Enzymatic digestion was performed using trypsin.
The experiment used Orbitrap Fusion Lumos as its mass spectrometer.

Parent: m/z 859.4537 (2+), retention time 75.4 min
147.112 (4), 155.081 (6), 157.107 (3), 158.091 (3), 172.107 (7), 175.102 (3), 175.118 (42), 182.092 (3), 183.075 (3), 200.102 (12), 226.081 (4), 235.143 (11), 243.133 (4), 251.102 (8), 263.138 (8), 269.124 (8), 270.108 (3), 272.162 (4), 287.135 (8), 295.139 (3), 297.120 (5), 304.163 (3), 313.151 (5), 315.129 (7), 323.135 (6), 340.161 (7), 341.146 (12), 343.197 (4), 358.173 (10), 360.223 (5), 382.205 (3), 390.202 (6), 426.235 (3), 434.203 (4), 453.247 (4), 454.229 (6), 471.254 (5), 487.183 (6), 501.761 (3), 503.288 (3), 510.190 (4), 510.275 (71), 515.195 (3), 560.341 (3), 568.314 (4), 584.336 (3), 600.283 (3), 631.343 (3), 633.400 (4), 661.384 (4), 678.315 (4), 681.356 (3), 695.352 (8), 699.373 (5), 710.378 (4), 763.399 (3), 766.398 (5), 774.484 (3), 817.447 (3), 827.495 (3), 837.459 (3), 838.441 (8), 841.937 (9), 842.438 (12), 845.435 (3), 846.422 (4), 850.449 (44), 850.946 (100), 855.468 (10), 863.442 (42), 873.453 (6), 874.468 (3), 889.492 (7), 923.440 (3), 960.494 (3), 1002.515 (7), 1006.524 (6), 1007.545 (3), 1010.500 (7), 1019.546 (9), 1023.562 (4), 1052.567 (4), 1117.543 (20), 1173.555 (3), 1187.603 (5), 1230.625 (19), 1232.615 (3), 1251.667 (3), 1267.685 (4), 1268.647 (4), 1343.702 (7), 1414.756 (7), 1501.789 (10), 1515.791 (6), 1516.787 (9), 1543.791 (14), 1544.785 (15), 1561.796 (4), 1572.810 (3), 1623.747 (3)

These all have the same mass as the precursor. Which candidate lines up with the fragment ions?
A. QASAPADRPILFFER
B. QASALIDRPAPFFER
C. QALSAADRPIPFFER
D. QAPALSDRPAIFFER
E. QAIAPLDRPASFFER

B

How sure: 0.99
Fragment annotation: 175.118 [y1], 304.163 [y2], 695.352 [y5], 766.398 [y6], 863.442 [y7], 1019.546 [y8], 510.275 [y8++], 200.102 [b2], 287.135 [b3], 358.173 [b4], 471.254 [b5], 584.336 [b6], 699.373 [b7], 855.468 [b8], 1023.562 [b10], 1267.685 [b12], 1414.756 [b13], 1543.791 [b14], 157.107 [y1-H2O], 158.091 [y1-NH3], 434.203 [y3-NH3], 678.315 [y5-NH3], 845.435 [y7-H2O], 846.422 [y7-NH3], 1002.515 [y8-NH3], 501.761 [y8-NH3++], 1117.543 [y9-NH3], 1230.625 [y10-NH3], 1343.702 [y11-NH3], 1501.789 [y13-NH3], 1572.810 [y14-NH3], 182.092 [b2-H2O], 183.075 [b2-NH3], 269.124 [b3-H2O], 270.108 [b3-NH3], 340.161 [b4-H2O], 341.146 [b4-NH3], 453.247 [b5-H2O], 454.229 [b5-NH3], 681.356 [b7-H2O], 837.459 [b8-H2O], 838.441 [b8-NH3], 1006.524 [b10-NH3], 763.399 [b14-H2O++], 172.107 [a2], 1515.791 [a14], 850.449 [prec-H2O++], 850.946 [prec-NH3++], 272.162 [int(SAL)], 343.197 [int(ASAL)], 1516.787 [a14 isotope], 1544.785 [b14 isotope]